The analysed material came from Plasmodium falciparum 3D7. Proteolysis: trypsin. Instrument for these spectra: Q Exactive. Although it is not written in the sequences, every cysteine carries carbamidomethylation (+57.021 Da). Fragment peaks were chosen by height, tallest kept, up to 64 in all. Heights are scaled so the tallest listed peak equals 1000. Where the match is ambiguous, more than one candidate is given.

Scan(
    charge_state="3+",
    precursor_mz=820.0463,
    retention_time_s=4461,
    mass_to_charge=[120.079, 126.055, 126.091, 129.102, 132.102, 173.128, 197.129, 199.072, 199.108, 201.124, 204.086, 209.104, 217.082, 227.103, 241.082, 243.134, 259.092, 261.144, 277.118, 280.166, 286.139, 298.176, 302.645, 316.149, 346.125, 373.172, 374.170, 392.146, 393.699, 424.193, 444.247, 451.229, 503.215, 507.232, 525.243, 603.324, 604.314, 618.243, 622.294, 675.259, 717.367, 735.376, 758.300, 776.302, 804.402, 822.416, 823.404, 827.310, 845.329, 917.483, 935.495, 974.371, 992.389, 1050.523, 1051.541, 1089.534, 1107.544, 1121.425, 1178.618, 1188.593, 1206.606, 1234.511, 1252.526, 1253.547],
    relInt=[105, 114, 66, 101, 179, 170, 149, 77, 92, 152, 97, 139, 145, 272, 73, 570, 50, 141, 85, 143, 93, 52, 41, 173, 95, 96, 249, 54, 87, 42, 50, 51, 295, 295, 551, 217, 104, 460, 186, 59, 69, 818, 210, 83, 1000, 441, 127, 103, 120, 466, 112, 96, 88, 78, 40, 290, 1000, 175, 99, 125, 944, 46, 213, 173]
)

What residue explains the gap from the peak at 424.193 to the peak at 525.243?
Here the gap is 101.050, a match for threonine (T) with its residue mass of 101.048.

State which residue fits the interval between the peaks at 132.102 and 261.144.
Subtraction gives 129.042, which matches the residue mass of glutamate (E) (129.043).

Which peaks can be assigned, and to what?
120.079 imm(F), 132.102 y1, 173.128 internal IS-CO, 197.129 internal VP, 199.072 internal SE-H2O, 199.108 internal TP, 201.124 internal IS, 204.086 b4-NH3++, 209.104 b2, 217.082 internal SE, 227.103 internal PE, 241.082 internal EE-H2O, 243.134 y2-H2O, 259.092 internal EE, 261.144 y2, 277.118 internal EF, 280.166 internal PIS-H2O, 286.139 internal IDG, 298.176 internal PIS, 302.645 b6-H2O++, 316.149 internal SID, 346.125 internal SEE, 373.172 internal SIDG, 374.170 internal PEF, 392.146 internal FED, 424.193 b4, 503.215 internal PEFE, 507.232 b5-H2O, 525.243 b5, 618.243 internal PEFED, 622.294 b6, 675.259 internal PEFEDG, 717.367 b7-H2O, 735.376 b7, 804.402 b8-H2O, 822.416 b8, 917.483 b9-H2O, 935.495 b9, 1050.523 b10, 1089.534 b11-H2O, 1107.544 b11, 1178.618 a12, 1188.593 b12-H2O, 1206.606 b12, 1234.511 y11-H2O, 1252.526 y11

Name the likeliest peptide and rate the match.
{"HATNTPISIDGVPEFEDGTSEEL": "99%"}

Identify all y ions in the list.
y1, y2 and y11.

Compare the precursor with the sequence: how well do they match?
The m/z calculates to 820.0467, so the error is -0.5 ppm.

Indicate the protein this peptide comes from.
Protein disulfide-isomerase (PF3D7_0827900, C0H4Y6), residues 461 to 483.